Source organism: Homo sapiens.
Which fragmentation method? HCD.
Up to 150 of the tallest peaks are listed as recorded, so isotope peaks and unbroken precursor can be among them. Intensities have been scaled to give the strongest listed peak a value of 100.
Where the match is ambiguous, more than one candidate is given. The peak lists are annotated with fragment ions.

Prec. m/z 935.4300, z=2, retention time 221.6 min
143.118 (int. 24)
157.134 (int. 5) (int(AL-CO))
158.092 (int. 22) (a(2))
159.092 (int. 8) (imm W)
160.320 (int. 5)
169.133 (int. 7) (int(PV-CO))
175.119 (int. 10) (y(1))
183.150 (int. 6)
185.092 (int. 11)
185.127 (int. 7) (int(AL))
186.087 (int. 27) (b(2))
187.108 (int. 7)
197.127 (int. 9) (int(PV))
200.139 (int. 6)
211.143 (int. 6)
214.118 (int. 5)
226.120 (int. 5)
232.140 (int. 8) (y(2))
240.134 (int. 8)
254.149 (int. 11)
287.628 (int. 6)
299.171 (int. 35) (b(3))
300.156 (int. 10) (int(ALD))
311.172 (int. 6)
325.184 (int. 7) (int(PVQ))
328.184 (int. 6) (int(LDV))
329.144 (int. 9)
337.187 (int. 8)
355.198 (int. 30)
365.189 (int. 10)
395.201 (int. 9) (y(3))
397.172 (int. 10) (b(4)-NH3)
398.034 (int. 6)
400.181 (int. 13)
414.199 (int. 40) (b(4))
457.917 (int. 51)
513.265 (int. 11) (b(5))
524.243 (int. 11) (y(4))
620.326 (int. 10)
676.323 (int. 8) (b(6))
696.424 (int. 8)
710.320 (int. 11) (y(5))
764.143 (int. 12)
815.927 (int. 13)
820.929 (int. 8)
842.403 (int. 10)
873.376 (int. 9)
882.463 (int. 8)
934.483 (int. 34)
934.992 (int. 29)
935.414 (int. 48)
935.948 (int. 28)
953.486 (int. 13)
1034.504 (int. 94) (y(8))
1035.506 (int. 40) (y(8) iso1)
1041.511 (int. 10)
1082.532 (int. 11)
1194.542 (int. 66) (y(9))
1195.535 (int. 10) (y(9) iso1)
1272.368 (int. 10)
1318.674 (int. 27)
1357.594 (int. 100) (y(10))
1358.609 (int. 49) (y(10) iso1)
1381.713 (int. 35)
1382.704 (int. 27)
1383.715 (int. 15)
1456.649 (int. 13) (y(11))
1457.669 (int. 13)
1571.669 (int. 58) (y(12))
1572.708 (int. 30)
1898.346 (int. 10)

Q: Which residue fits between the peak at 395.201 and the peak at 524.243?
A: Gap 129.042: glutamate (E), residue mass 129.043.

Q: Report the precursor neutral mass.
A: 1868.845 Da [(m/z − 1.00728) × 2].

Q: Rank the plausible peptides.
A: NALDVYC[Carbamidomethyl]PVQWEYGR
Posterior probability: 0.99

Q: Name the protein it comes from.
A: Glutamine--tRNA ligase (QARS1, P47897), residues 472 to 486.

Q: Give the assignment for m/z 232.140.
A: mz=232.140; ion=y(2); description=the last 2 residues (GR), charge 1+